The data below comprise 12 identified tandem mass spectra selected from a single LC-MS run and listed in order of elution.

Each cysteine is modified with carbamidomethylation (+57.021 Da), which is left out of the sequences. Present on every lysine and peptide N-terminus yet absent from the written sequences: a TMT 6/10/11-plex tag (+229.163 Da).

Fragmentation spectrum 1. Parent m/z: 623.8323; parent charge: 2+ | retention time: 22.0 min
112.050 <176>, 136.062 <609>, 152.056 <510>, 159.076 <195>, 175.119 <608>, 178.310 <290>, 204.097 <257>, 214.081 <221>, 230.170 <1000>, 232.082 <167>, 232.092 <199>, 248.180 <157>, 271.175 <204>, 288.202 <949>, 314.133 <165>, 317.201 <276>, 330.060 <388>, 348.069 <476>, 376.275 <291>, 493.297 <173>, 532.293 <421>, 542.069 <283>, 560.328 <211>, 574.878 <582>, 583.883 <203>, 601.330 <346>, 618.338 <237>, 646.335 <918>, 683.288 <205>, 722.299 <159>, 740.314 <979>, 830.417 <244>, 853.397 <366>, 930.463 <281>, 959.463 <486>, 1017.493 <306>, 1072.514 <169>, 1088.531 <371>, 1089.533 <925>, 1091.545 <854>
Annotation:
tag ion: 230.170
y2: 288.202
b4: 646.335
y1: 175.119
b7: 959.463
b3: 532.293
y5: 601.330
y8: 930.463
b1: 317.201
b6: 830.417
a4: 618.338
y2-NH3: 271.175
int. PSE: 314.133
First choice: STNNPSELR
Confidence in the match: 0.99
Mods: only the fixed ones; Elemental formula: C48[13C]4H88N15[15N]O19; Measured neutral mass: 1245.650 Da; Termini: one end was not made by the enzyme; Order not shown by the fragments: T2-N3, P5-S6

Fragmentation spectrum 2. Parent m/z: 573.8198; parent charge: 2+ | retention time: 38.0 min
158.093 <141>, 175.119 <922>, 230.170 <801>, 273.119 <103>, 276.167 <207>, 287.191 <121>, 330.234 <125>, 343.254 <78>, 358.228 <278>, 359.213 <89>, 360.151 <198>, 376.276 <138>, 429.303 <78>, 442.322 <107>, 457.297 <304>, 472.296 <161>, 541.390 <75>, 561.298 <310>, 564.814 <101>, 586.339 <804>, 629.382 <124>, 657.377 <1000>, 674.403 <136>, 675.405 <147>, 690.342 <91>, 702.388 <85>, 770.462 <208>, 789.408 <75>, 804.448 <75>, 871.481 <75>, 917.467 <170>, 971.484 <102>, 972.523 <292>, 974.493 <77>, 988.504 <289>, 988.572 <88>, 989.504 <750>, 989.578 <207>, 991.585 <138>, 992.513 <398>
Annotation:
b5: 657.377
y1: 175.119
b4: 586.339
tag ion: 230.170
y5: 561.298
b3: 457.297
b8: 972.523
b2: 358.228
b6: 770.462
y3-NH3: 360.151
y1-NH3: 158.093
a2: 330.234
a5: 629.382
b1: 287.191
y2-NH3: 273.119
precursor-H2O^2: 564.814
y6: 690.342
a3: 429.303
y7: 789.408
First choice: GAVEAISDR
Confidence in the match: 0.99
Mods: only the fixed ones; Elemental formula: C45[13C]4H84N13[15N]O17; Organism: Mus musculus; Measured neutral mass: 1145.625 Da; Termini: one end was not made by the enzyme; Order not shown by the fragments: S7-D8

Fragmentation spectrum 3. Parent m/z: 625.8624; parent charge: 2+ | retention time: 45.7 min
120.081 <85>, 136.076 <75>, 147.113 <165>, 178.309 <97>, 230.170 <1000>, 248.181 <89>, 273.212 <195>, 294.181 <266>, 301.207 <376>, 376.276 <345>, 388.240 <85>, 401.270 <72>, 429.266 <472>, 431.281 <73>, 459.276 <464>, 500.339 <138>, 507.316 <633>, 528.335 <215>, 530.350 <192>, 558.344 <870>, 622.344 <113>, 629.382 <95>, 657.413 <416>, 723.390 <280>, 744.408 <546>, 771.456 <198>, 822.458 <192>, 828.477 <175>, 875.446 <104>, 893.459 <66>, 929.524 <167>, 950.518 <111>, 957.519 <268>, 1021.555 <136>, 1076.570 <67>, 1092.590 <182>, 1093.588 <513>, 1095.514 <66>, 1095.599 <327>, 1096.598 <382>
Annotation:
tag ion: 230.170
y2: 507.316
b5: 744.408
b2: 429.266
b1: 301.207
y1: 376.276
y4: 723.390
b3: 528.335
a1: 273.212
y5: 822.458
a3: 500.339
y3: 622.344
y6: 950.518
b6: 875.446
b4: 629.382
a2: 401.270
First choice: AQVTDMK
Confidence in the match: 0.99
Mods: only the fixed ones; Elemental formula: C48[13C]8H97N11[15N]2O16S; Organism: Mus musculus; Measured neutral mass: 1249.710 Da; Termini: one end was not made by the enzyme; Order not shown by the fragments: none

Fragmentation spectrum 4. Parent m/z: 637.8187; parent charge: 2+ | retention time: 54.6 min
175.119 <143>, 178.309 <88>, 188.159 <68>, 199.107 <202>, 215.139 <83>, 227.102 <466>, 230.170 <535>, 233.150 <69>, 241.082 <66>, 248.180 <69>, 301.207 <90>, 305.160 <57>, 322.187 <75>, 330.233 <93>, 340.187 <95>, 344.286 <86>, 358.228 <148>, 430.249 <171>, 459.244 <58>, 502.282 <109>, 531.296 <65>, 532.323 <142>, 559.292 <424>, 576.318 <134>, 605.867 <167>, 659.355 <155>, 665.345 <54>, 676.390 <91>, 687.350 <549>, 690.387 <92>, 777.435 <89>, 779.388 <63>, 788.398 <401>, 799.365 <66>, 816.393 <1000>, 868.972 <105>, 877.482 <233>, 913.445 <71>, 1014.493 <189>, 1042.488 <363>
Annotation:
b5: 816.393
b4: 687.350
tag ion: 230.170
int. EP: 227.102
b3: 559.292
a5: 788.398
b7: 1042.488
int. EP-CO: 199.107
a7: 1014.493
b2: 430.249
a4: 659.355
int. PEL: 340.187
b1: 301.207
y2-H2O: 215.139
b6: 913.445
y2: 233.150
b5-NH3: 799.365
a3: 531.296
y4: 459.244
First choice: AEEQEPELT
Confidence in the match: 0.99
Mods: only the fixed ones; Elemental formula: C51[13C]4H88N11[15N]O22; Organism: Mus musculus; Measured neutral mass: 1273.623 Da; Termini: one end was not made by the enzyme; Order not shown by the fragments: L8-T9

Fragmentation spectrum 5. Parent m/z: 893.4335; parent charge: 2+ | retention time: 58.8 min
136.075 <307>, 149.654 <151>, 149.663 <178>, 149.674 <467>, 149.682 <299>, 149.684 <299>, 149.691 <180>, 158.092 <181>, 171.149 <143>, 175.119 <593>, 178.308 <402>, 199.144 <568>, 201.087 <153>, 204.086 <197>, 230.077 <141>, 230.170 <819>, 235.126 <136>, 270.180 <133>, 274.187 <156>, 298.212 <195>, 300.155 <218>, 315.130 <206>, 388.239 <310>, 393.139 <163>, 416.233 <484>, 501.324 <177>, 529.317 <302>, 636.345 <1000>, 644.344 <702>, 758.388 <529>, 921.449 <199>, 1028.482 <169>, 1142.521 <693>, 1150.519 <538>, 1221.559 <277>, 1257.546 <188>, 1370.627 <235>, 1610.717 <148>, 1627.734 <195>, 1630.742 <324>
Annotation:
y5: 636.345
tag ion: 230.170
b4: 644.344
y9: 1142.521
y1: 175.119
b8: 1150.519
b5: 758.388
b2: 416.233
a2: 388.239
immonium Y: 136.075
b3: 529.317
b9: 1221.559
y11: 1370.627
b6: 921.449
y10: 1257.546
y1-NH3: 158.092
a3: 501.324
y8: 1028.482
int. DNY: 393.139
y2: 274.187
int. DN: 230.077
First choice: GEIDNYNDAYQVR
Confidence in the match: 0.99
Mods: only the fixed ones; Elemental formula: C74[13C]4H117N20[15N]O27; Measured neutral mass: 1784.852 Da; Termini: one end was not made by the enzyme; Order not shown by the fragments: G1-E2, N7-D8, Y10-Q11

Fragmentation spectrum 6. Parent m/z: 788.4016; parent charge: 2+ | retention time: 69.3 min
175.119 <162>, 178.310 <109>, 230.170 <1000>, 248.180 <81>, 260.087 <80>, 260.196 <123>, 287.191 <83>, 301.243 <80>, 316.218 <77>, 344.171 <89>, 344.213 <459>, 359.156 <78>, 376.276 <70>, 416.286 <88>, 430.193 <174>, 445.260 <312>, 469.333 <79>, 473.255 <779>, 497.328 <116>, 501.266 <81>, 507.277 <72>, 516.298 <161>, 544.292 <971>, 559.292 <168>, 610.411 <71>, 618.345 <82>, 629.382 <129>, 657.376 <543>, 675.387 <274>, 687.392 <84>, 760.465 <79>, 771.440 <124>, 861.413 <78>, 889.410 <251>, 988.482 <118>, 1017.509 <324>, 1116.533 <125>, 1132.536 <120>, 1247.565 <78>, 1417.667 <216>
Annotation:
tag ion: 230.170
y9: 1017.509
b7: 889.410
b3: 559.292
y1: 175.119
b9: 1116.533
y10: 1132.536
b8: 988.482
y2-NH3: 344.171
y5: 687.392
a1: 301.243
a7: 861.413
y11: 1247.565
First choice: VDDGSGEVQVWR
Confidence in the match: 0.99
Mods: only the fixed ones; Elemental formula: C65[13C]4H107N18[15N]O23; Organism: Mus musculus; Measured neutral mass: 1574.789 Da; Termini: one end was not made by the enzyme; Order not shown by the fragments: G4-E7, V10-W11

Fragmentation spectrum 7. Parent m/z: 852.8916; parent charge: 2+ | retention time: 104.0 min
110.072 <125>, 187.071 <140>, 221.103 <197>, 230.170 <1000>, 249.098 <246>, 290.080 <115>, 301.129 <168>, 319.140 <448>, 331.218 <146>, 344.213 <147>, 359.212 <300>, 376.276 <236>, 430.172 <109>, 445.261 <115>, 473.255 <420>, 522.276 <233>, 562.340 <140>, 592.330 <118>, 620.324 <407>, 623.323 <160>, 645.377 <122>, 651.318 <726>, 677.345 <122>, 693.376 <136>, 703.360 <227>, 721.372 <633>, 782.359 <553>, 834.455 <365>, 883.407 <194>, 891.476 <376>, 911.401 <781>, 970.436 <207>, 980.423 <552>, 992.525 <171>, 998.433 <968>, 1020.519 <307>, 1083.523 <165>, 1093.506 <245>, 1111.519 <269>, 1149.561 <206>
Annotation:
tag ion: 230.170
b6: 998.433
b5: 911.401
b3: 651.318
b4: 782.359
b6-H2O: 980.423
y2: 319.140
b1: 359.212
b7: 1111.519
b7-H2O: 1093.506
b2: 522.276
a6: 970.436
a5: 883.407
y2-H2O: 301.129
a7: 1083.523
a3: 623.323
a1: 331.218
immonium H: 110.072
y3-NH3: 430.172
First choice: EYEMESLFQHY
Confidence in the match: 0.99
Mods: only the fixed ones; Elemental formula: C75[13C]4H110N15[15N]O24S; Organism: Mus musculus; Measured neutral mass: 1703.769 Da; Termini: one end was not made by the enzyme; Order not shown by the fragments: F8-Q9, H10-Y11

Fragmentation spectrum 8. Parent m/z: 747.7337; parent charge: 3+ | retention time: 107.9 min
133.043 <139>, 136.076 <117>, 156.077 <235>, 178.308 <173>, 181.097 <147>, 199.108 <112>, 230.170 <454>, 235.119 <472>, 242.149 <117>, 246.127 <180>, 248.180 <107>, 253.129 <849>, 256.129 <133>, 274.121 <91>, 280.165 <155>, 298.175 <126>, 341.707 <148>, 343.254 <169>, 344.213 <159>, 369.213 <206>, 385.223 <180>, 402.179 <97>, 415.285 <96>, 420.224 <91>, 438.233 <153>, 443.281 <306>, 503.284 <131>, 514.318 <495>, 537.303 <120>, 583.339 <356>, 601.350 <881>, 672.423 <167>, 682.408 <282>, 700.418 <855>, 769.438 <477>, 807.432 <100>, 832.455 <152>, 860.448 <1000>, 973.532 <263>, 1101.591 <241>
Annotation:
b6: 860.448
b4: 601.350
b5: 700.418
y2: 253.129
b3: 514.318
y2-H2O: 235.119
tag ion: 230.170
b4-H2O: 583.339
b2: 443.281
b5-H2O: 682.408
b7: 973.532
b8: 1101.591
y1: 156.077
int. PTVA: 369.213
int. CL-CO: 246.127
a5: 672.423
b1: 344.213
int. PTV-H2O: 280.165
a6: 832.455
int. PT-H2O: 181.097
immonium C(cam): 133.043
int. PTV: 298.175
int. LQ: 242.149
immonium Y: 136.076
int. PT: 199.108
y8: 807.432
int. CLQ: 402.179
a2: 415.285
int. CL: 274.121
First choice: NVASVCLQIGYPTVASVPH
Confidence in the match: 0.99
Mods: only the fixed ones; Elemental formula: C97[13C]4H162N25[15N]O29S; Organism: Mus musculus; Measured neutral mass: 2240.179 Da; Termini: one end was not made by the enzyme; Order not shown by the fragments: I9-Y11, P12-V17

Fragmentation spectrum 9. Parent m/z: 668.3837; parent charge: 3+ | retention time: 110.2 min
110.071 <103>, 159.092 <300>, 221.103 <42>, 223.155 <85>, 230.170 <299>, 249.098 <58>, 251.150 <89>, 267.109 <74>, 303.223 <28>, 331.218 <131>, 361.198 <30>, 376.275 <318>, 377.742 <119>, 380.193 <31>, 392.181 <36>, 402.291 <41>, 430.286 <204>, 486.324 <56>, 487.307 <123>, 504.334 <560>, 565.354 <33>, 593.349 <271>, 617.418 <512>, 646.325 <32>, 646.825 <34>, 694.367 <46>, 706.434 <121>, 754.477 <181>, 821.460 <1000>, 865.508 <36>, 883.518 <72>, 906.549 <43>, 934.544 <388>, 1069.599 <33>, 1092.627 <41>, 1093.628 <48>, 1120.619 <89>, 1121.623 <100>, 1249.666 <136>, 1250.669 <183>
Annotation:
b5: 821.460
y2: 504.334
y3: 617.418
b6: 934.544
y1: 376.275
immonium W: 159.092
tag ion: 230.170
b3: 593.349
b2: 430.286
b8 13C: 1250.669
y4: 754.477
b8: 1249.666
b1: 331.218
y2-NH3: 487.307
b4: 706.434
y4^2: 377.742
immonium H: 110.071
b7 13C: 1121.623
int. HL: 251.150
b7: 1120.619
int. HL-CO: 223.155
int. EH: 267.109
y5: 883.518
int. EH-H2O: 249.098
y2-H2O: 486.324
a7 13C: 1093.628
a6: 906.549
a2: 402.291
a7: 1092.627
y5-H2O: 865.508
int. YLD: 392.181
a3: 565.354
y6: 1069.599
int. EHL: 380.193
a1: 303.223
First choice: TVYLDLWEHLQK
Confidence in the match: 0.99
Mods: only the fixed ones; Elemental formula: C89[13C]8H149N19[15N]2O24; Organism: Mus musculus; Measured neutral mass: 2002.129 Da; Termini: one end was not made by the enzyme; Order not shown by the fragments: none

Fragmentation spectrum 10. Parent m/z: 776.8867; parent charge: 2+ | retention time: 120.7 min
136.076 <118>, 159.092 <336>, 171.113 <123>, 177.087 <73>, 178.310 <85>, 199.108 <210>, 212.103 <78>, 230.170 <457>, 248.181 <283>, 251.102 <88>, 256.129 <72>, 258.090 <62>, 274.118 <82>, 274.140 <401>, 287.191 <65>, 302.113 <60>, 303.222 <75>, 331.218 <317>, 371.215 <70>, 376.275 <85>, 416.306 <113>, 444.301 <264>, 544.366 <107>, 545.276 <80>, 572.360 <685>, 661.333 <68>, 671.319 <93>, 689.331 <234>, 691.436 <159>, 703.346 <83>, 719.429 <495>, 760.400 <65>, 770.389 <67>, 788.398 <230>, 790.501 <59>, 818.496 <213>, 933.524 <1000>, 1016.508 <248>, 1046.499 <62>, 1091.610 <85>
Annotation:
b6: 933.524
b3: 572.360
b4: 719.429
tag ion: 230.170
y3: 274.140
immonium W: 159.092
b1: 331.218
b2: 444.301
b5: 818.496
int. PT: 199.108
a4: 691.436
int. PT-CO: 171.113
a2: 416.306
a3: 544.366
int. DW-CO: 274.118
a1: 303.222
y2: 177.087
y3-H2O: 256.129
int. CP: 258.090
int. DW: 302.113
a5: 790.501
First choice: TIQFVDWCPTG
Confidence in the match: 0.99
Mods: only the fixed ones; Elemental formula: C68[13C]4H106N15[15N]O20S; Measured neutral mass: 1551.759 Da; Termini: one end was not made by the enzyme; Order not shown by the fragments: W7-C8, T10-G11

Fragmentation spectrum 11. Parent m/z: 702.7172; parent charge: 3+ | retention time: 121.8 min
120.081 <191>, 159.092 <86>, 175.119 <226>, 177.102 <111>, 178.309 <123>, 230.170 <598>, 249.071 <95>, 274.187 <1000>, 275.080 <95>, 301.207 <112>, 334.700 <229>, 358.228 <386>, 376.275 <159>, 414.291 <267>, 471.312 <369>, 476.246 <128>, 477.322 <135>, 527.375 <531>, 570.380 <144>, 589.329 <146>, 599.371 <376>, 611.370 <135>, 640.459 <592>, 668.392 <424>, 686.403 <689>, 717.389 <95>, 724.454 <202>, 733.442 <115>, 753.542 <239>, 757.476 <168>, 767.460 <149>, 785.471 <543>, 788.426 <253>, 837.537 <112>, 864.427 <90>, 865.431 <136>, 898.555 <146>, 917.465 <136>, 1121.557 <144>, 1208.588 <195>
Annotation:
y2: 274.187
b4: 686.403
tag ion: 230.170
b5: 785.471
b4-H2O: 668.392
b1: 358.228
b3: 599.371
b2: 471.312
y7: 788.426
y1: 175.119
y11: 1208.588
immonium F: 120.081
a5: 757.476
b5-H2O: 767.460
y5: 589.329
b6: 898.555
y10: 1121.557
y8: 917.465
y4: 476.246
y6: 717.389
First choice: QIQSVISGFEAQLSDVR
Confidence in the match: 0.99
Mods: only the fixed ones; Elemental formula: C89[13C]4H153N24[15N]O30; Organism: Mus musculus; Measured neutral mass: 2105.130 Da; Termini: one end was not made by the enzyme; Order not shown by the fragments: G8-F9, S14-D15

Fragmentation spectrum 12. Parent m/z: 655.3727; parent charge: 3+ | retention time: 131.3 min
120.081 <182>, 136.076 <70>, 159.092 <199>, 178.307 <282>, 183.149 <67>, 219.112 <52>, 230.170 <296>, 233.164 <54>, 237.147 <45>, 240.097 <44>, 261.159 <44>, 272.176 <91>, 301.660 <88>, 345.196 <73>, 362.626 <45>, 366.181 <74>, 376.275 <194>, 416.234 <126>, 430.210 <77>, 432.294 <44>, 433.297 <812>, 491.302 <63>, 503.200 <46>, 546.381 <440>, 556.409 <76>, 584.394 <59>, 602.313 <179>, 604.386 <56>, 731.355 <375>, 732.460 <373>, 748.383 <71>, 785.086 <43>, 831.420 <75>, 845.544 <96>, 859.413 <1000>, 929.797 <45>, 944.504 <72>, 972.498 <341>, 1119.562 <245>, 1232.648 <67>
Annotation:
b5: 859.413
y2: 433.297
y3: 546.381
b4: 731.355
y4: 732.460
b6: 972.498
tag ion: 230.170
b7: 1119.562
immonium W: 159.092
y1: 376.275
immonium F: 120.081
b3: 602.313
b2: 416.234
y5: 845.544
a5: 831.420
b1: 345.196
a6: 944.504
b8: 1232.648
int. IF-CO: 233.164
int. IF: 261.159
First choice: DAWEQIFIWIGK
Confidence in the match: 0.99
Mods: only the fixed ones; Elemental formula: C90[13C]8H144N18[15N]2O22; Organism: Mus musculus; Measured neutral mass: 1963.096 Da; Termini: one end was not made by the enzyme; Order not shown by the fragments: none

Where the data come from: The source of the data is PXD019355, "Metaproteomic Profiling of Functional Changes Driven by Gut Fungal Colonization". The sample derives from Mus musculus. Recorded for this sample: material: jejunal tissue. Proteins were digested with trypsin. Fragmentation by HCD; spectra measured on Orbitrap Fusion Lumos.